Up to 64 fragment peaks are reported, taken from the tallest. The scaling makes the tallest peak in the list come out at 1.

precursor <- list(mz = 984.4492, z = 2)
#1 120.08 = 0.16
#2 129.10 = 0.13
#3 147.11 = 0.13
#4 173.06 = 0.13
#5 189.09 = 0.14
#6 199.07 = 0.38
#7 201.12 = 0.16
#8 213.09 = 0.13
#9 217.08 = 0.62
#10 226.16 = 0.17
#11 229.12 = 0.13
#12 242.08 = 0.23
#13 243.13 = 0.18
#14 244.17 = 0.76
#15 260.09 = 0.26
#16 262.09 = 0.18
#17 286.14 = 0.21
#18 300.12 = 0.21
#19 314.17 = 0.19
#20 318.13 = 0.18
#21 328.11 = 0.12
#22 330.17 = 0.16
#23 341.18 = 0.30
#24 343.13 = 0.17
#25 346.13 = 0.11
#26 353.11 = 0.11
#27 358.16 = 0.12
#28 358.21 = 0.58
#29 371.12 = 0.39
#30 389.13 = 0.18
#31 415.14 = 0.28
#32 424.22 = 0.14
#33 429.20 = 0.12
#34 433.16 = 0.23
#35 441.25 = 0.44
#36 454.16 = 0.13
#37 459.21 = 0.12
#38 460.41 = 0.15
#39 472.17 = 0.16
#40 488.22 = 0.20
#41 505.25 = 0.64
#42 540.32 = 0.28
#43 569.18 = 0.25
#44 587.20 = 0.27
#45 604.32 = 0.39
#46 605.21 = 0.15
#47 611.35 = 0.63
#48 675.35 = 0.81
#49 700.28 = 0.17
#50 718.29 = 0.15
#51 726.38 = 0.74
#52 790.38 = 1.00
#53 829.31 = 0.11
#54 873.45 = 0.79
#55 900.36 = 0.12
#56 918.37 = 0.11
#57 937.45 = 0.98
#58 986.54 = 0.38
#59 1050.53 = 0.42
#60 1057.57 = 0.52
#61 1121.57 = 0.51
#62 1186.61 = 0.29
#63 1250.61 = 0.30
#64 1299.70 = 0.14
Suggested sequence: GDSETDLEALFN(+0.98)AVM(+15.99)NPK (99%)
Mods: deamidation on N12 and oxidation on M15
Molecular formula: C83H130N20O33S
Backbone bonds with an ion: 15 of 17
Protein: Transcriptional coactivator YAP1 (YAP1, P46937)
Residues: 59-76
Protein's organism: Homo sapiens
Precursor neutral mass: 1966.884 Da
Order not fixed by the main ion series: G1-D2, T5-D6
Assignments:
790.38	y(7)
937.45	y(8)
675.35	y(6)
873.45	y(8)-CH4SO
244.17	y(2)
726.38	y(7)-CH4SO
505.25	y(4)
611.35	y(6)-CH4SO
217.08	int SE
358.21	y(3)
1057.57	y(10)-CH4SO
1121.57	y(10)
441.25	y(4)-CH4SO
1050.53	y(9)
371.12	b(4)-H2O
604.32	y(5)
199.07	int SE-H2O
986.54	y(9)-CH4SO
341.18	y(3)-NH3
1250.61	y(11)
1186.61	y(11)-CH4SO
540.32	y(5)-CH4SO
587.20	b(6)-H2O
260.09	b(3)
433.16	int DSET
242.08	b(3)-H2O
300.12	int SET-H2O
286.14	int N(+0.98)AV
488.22	y(4)-NH3
314.17	int LEA
243.13	int LE
389.13	b(4)
262.09	int M(+15.99)N
318.13	int SET
226.16	y(2)-H2O
700.28	b(7)-H2O
330.17	int TDL
472.17	b(5)-H2O
201.12	int DL-CO
120.08	imm F
605.21	b(6)
718.29	b(7)
189.09	int SE-CO
1299.70	y(12)-CH4SO
229.12	int DL
129.10	y(1)-H2O
147.11	y(1)
173.06	b(2)
459.21	int ETDL
358.16	int DLE
900.36	b(9)-H2O
429.20	int DLEA
328.11	int ETD-H2O
918.37	b(9)
346.13	int ETD

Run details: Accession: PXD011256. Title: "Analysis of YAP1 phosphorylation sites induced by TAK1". Material from Homo sapiens was analysed. Experimental condition: strain: HEK293T; material: cells; genotype: Flag-YAP with HA-TAK1 overexpression; extract: anti-Flag immunoprecipitate (YAP). The protease here was trypsin. Recorded with HCD fragmentation (instrument: LTQ Orbitrap Elite).